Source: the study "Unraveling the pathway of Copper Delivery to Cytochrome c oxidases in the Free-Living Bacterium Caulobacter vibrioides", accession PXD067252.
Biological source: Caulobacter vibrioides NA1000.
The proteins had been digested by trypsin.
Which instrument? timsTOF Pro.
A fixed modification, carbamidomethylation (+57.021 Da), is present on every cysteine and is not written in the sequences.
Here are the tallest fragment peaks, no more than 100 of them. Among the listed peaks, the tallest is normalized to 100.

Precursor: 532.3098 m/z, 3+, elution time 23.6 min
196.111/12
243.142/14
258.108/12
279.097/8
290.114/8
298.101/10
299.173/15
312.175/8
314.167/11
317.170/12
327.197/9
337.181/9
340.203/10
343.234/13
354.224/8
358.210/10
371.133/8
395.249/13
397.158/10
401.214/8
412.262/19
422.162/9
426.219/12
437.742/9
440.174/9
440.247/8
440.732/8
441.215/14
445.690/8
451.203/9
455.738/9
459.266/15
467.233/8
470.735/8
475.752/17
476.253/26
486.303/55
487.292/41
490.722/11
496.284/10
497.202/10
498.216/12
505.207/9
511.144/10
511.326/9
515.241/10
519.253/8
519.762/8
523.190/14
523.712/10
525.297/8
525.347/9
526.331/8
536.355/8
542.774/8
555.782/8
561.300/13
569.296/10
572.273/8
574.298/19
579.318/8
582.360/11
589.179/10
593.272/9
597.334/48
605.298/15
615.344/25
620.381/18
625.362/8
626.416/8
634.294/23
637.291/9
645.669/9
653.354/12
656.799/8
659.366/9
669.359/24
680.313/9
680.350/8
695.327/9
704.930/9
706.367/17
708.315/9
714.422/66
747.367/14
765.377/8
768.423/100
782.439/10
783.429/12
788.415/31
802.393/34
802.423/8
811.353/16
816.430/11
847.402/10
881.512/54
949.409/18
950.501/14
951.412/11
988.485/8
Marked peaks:
486.303  y5
615.344  y6
714.422  y7
704.930  y14²⁺
258.108  b3
243.142  b5²⁺
669.359  b7
768.423  b8
881.512  b9
597.334  y6-H2O
299.173  y6-H2O²⁺
Leading candidate: GEAVKPSVLVEPGGKK - 0.99
Mods: none; Chemical formula: C71H123N19O22; Monoisotopic mass: 1593.9090 Da; Precursor error: -0.9 ppm; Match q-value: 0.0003; From protein: 1-acyl-sn-glycerol-3-phosphate acyltransferase (CCNA_01932, A0A0H3C7S4); Position in protein: 242-257; Taxon: Caulobacter vibrioides; Order not shown by the fragments: G1-E2, V4-K5, P6-S7, P12-K16